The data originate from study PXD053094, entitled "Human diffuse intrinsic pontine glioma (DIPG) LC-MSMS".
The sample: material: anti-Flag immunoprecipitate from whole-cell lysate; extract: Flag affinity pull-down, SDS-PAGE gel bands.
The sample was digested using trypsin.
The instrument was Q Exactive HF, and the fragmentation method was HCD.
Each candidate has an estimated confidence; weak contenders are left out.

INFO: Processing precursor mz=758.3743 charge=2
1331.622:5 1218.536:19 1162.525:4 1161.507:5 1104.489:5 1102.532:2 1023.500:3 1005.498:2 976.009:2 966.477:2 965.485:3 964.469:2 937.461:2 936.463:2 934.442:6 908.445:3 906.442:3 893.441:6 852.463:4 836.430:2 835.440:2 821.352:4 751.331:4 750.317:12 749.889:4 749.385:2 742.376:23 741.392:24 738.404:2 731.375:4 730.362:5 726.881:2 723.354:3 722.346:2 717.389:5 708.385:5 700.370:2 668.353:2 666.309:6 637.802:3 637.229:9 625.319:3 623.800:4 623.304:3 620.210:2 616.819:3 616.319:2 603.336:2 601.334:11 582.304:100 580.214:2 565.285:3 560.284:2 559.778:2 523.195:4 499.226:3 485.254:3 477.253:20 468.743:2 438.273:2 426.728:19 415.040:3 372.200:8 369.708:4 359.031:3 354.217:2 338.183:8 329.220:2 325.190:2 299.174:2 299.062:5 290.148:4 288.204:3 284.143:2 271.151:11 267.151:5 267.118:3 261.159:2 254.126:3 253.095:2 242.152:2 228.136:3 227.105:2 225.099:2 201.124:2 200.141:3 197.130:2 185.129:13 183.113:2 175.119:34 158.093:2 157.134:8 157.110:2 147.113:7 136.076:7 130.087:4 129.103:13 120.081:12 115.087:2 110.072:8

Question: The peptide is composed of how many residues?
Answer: 13 residues in total.

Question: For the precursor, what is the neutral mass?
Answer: It comes to 1514.734 Da, via (m/z − 1.00728) × 2.

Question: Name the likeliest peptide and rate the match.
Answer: LALGGC[Trioxidation]TNRPFYR
Conf.: fairly confident

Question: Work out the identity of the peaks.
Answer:
m/z 120.081: F immonium
m/z 136.076: Y immonium
m/z 157.110: y1-H2O
m/z 157.134: a2
m/z 158.093: y1-NH3
m/z 175.119: y1
m/z 185.129: b2
m/z 228.136: internal-LGG
m/z 242.152: internal-ALG
m/z 271.151: internal-NR
m/z 299.174: internal-ALGG
m/z 338.183: y2
m/z 372.200: internal-TNR
m/z 426.728: y6++
m/z 468.743: y7-NH3++
m/z 477.253: y7++
m/z 485.254: y3
m/z 523.195: internal-C[Trioxidation]TNR
m/z 582.304: y4
m/z 666.309: y11++
m/z 738.404: y5
m/z 906.442: a9
m/z 934.442: b9
m/z 936.463: y7-NH3
m/z 937.461: y7-NH3 M+1
m/z 1104.489: y8
m/z 1161.507: y9
m/z 1218.536: y10
m/z 1331.622: y11

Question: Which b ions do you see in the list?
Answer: b2 and b9.

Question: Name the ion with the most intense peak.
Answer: m/z 582.304: y4, the last 4 residues (PFYR), charge 1+.